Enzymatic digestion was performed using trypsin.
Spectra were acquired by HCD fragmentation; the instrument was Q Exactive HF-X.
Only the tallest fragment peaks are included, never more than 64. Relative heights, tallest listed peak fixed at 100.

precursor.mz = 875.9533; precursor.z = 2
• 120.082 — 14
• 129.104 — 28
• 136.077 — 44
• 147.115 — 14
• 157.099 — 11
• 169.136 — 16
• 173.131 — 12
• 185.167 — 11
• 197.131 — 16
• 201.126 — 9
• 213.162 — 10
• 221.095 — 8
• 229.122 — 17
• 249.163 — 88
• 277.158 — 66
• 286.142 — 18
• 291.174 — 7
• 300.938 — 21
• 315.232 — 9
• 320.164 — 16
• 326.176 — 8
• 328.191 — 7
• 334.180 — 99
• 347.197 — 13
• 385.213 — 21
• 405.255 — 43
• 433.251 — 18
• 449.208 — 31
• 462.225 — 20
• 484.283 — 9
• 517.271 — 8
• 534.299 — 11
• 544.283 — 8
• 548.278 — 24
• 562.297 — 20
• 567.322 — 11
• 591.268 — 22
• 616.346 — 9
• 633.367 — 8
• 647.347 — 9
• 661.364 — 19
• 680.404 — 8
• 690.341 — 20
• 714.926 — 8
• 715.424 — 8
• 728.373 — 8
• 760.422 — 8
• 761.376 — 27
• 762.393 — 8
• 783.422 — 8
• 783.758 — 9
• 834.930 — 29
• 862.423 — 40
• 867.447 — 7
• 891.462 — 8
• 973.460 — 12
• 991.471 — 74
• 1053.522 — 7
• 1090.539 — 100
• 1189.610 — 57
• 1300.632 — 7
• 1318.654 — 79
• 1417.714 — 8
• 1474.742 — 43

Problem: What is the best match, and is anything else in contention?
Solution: IYGVEVVETAVEDAEK [0.99]

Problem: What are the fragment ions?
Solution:
m/z 129.104: y1-H2O
m/z 136.077: imm. Y
m/z 147.115: y1
m/z 157.099: int(GV)
m/z 201.126: int(VE-CO)
m/z 221.095: int(YG)
m/z 229.122: int(VE)
m/z 249.163: a2
m/z 277.158: b2
m/z 286.142: int(GVE)
m/z 320.164: int(YGV)
m/z 328.191: int(VEV)
m/z 334.180: b3
m/z 347.197: y3
m/z 385.213: int(GVEV)
m/z 405.255: a4
m/z 433.251: b4
m/z 449.208: int(YGVE)
m/z 462.225: y4
m/z 534.299: a5
m/z 544.283: b5-H2O
m/z 562.297: b5
m/z 591.268: y5
m/z 633.367: a6
m/z 661.364: b6
m/z 690.341: y6
m/z 761.376: y7
m/z 862.423: y8
m/z 973.460: y9-H2O
m/z 991.471: y9
m/z 1090.539: y10
m/z 1189.610: y11
m/z 1300.632: y12-H2O
m/z 1318.654: y12
m/z 1417.714: y13
m/z 1474.742: y14

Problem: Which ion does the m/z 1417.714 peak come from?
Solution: m/z 1417.714, ion y13, the last 13 residues (VEVVETAVEDAEK), charge 1+.

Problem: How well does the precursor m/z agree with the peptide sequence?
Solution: The calculated m/z comes out at 875.9409, for an error of +14.1 ppm.

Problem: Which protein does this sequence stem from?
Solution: RNA methyltransferase, TrmA family (C122C_1358, A0ABM9V6X6, Leuconostoc gasicomitatum), residues 339 to 354 (other genes whose proteins hold it: 2).